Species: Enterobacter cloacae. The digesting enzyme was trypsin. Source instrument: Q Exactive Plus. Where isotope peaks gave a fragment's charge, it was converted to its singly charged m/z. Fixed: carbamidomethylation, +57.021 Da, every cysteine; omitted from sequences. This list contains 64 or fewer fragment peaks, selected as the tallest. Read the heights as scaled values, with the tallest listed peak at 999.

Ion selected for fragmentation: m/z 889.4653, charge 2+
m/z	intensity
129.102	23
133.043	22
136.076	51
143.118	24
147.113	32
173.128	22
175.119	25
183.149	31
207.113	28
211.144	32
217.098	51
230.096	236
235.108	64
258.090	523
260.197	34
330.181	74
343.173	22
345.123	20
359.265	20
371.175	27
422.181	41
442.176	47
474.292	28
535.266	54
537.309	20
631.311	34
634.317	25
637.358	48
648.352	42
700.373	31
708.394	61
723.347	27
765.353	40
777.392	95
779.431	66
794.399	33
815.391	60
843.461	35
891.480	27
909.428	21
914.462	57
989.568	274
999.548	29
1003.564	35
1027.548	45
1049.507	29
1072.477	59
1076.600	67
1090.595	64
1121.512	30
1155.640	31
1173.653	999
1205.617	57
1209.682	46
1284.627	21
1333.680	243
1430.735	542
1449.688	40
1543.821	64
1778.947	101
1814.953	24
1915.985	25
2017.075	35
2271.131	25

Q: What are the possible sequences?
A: FSLPCPSPLAAYDVLK
Certainty: near certain, 99%
Lower-ranked matches: nothing close

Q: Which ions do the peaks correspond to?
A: y1-H2O at 129.102, imm(C(cam)) at 133.043, imm(Y) at 136.076, y1 at 147.113, int. LP-CO at 183.149, a2 at 207.113, int. LP at 211.144, b2-H2O at 217.098, int. PC-CO at 230.096, b2 at 235.108, int. PC at 258.090, y2 at 260.197, b3-H2O at 330.181, int. CPS at 345.123, y3 at 359.265, int. LPC at 371.175, int. PCPS at 442.176, y4 at 474.292, int. PSPLAA at 537.309, int. PLAAYD at 631.311, y5 at 637.358, y6 at 708.394, y7 at 779.431, y9 at 989.568, y10 at 1076.600, y11-H2O at 1155.640, y11 at 1173.653, y12 at 1333.680, y13 at 1430.735, y14 at 1543.821

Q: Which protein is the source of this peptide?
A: Anthranilate synthase component 1 (trpE, A0A144SM94), residues 270 to 285 (other genes whose proteins hold it: 6).

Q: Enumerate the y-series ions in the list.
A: y1, y2, y3, y4, y5, y6, y7, y9, y10, y11, y12, y13 and y14.

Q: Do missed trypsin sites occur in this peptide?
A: Zero missed sites.